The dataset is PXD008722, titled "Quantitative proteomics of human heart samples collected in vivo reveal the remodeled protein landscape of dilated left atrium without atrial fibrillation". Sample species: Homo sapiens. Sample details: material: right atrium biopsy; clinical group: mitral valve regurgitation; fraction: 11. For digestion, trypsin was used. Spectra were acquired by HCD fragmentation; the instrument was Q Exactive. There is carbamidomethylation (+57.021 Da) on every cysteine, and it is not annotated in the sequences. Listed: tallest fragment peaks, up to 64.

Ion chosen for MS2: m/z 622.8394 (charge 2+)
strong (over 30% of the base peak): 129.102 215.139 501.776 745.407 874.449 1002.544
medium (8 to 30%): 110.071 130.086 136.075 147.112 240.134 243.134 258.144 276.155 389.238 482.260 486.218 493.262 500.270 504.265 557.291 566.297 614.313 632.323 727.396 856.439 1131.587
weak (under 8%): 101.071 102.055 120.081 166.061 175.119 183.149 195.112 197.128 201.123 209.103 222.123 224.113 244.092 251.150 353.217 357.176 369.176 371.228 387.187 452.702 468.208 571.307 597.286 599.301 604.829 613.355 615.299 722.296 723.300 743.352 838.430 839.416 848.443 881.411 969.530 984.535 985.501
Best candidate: LEKEIQDLEK
ID confidence: very high
Modified residues: none | Monoisotopic mass: 1243.6660 Da | Backbone bonds with an ion: 9 of 9 | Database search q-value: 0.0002 | Source protein: Palmdelphin (PALMD, Q9NP74) | Location: 85-94 | Order not fixed by the main ion series: none
Ion assignments:
| m/z | ion |
|---|---|
| 147.11 | y1 |
| 276.16 | y2 |
| 389.24 | y3 |
| 504.27 | y4 |
| 632.32 | y5 |
| 745.41 | y6 |
| 874.45 | y7 |
| 1002.54 | y8 |
| 501.78 | y8++ |
| 1131.59 | y9 |
| 566.30 | y9++ |
| 243.13 | b2 |
| 371.23 | b3 |
| 500.27 | b4 |
| 613.36 | b5 |
| 856.44 | b7 |
| 969.53 | b8 |
| 129.10 | y1-H2O |
| 130.09 | y1-NH3 |
| 258.14 | y2-H2O |
| 614.31 | y5-H2O |
| 615.30 | y5-NH3 |
| 727.40 | y6-H2O |
| 984.54 | y8-H2O |
| 493.26 | y8-NH3++ |
| 557.29 | y9-H2O++ |
| 353.22 | b3-H2O |
| 482.26 | b4-H2O |
| 838.43 | b7-H2O |
| 839.42 | b7-NH3 |
| 215.14 | a2 |
| 244.09 | internal QD |
| 357.18 | internal IQD |
| 369.18 | internal EKE-H2O |
| 387.19 | internal EKE |
| 486.22 | internal EIQD |
| 101.07 | imm. Q |
| 102.06 | imm. E |